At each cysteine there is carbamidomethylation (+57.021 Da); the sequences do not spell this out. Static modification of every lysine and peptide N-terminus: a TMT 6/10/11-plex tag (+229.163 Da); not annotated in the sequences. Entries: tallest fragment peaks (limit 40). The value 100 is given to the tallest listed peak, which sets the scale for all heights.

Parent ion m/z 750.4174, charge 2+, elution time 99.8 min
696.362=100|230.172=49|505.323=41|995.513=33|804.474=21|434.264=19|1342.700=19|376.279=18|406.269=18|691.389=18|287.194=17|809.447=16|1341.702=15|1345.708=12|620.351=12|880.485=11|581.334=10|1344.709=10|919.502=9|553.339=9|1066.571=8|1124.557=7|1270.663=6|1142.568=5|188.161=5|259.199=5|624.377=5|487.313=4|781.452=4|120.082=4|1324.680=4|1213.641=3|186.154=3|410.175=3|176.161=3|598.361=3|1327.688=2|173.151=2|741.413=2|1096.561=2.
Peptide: GFFDIADEK
Match confidence: high, 99%
Modifications: only the fixed ones | Calculated mass: 1498.8073 Da | Error: +8.6 ppm | Share of listed intensity explained: 82% | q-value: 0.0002 | Protein: D-lactate dehydrogenase (cytochrome) (Dhaf_3228, B8G1J4) | Species: Desulfitobacterium hafniense | Observed mass: 1498.820 Da
Fragment matches: imm(F) at 120.082 | intact tag at 230.172 | a1 at 259.199 | b1 at 287.194 | y1 at 376.279 | a2 at 406.269 | int. FFD at 410.175 | b2 at 434.264 | y2-H2O at 487.313 | y2 at 505.323 | a3 at 553.339 | b3 at 581.334 | y3 at 620.351 | y4 at 691.389 | b4 at 696.362 | prec-H2O^2 at 741.413 | a5 at 781.452 | y5 at 804.474 | b5 at 809.447 | b6 at 880.485 | y6 at 919.502 | b7 at 995.513 | y7 at 1066.571 | a8 at 1096.561 | b8 at 1124.557 | y8 at 1213.641

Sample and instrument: The sample is from Desulfitobacterium hafniense DCB-2. Sample details: strain: DCB-2; material: cells; extract: OFF-Gel peptide fraction; fraction: 01. Proteins were subjected to digestion with trypsin. The fragmentation method was HCD, and the measurements were made on Orbitrap Fusion Lumos.